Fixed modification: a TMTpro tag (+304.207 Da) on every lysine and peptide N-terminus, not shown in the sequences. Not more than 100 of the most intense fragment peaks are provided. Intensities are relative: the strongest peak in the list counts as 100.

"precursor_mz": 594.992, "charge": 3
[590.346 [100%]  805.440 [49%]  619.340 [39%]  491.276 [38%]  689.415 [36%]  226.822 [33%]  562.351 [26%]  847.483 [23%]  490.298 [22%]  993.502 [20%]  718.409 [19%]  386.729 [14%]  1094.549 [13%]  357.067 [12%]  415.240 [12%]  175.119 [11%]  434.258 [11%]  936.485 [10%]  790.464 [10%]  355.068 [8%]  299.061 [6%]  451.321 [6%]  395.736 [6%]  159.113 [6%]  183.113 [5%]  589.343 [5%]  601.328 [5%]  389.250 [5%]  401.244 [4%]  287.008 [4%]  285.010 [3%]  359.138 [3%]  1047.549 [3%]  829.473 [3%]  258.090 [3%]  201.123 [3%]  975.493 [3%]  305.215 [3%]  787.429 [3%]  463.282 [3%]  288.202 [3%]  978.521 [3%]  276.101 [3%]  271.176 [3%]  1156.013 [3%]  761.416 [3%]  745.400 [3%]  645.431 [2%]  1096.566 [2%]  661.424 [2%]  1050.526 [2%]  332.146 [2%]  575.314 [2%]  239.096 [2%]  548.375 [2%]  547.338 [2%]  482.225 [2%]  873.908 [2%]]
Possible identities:
* EGVVTGMSVETTLR, almost certain
PTMs: only the fixed ones | Elemental formula: C69[13C]7H132N18[15N]2O26S | Monoisotopic mass: 1781.9518 Da | Share of listed intensity explained: 76% | Protein: Gamma-glutamylcyclotransferase (Bd1350, Q6MNB0) | Residues: 105-118 | Species: Bdellovibrio bacteriovorus | Precursor neutral mass: 1781.954 Da
Fragment matches:
* 175.119 = y1 +R
* 288.202 = y2 +L
* 389.250 = y3 +T
* 490.298 = y4 +T
* 619.340 = y5 +E
* 718.409 = y6 +V
* 805.440 = y7 +S
* 936.485 = y8 +M
* 993.502 = y9 +G
* 1094.549 = y10 +T
* 434.258 = b1 +E
* 491.276 = b2 +G
* 590.346 = b3 +V
* 689.415 = b4 +V
* 790.464 = b5 +T
* 847.483 = b6 +G
* 978.521 = b7 +M
* 271.176 = y2-NH3
* 601.328 = y5-H2O
* 787.429 = y7-H2O
* 975.493 = y9-H2O
* 829.473 = b6-H2O
* 1047.549 = b8-H2O
* 463.282 = a2
* 562.351 = a3
* 661.424 = a4
* 183.113 = internal VT-H2O
* 201.123 = internal VT
* 258.090 = internal GMS-H2O
* 276.101 = internal GMS
* 332.146 = internal ETT
* 305.215 = tag ion

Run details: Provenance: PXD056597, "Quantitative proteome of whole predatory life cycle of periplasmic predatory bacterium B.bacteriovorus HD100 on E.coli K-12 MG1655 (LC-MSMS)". The sample was sourced from Bdellovibrio bacteriovorus HD100. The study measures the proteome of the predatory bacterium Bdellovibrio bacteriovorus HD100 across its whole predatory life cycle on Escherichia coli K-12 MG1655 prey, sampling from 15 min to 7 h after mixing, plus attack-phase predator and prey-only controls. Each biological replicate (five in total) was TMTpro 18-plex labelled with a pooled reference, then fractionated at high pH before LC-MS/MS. Sample conditions: strain: HD100 and K-12 MG1655; material: cell pellet; genotype: wild type; medium: Ca/HEPES buffer. enzyme=trypsin. The mass spectrometer used for acquisition was Orbitrap Fusion Lumos.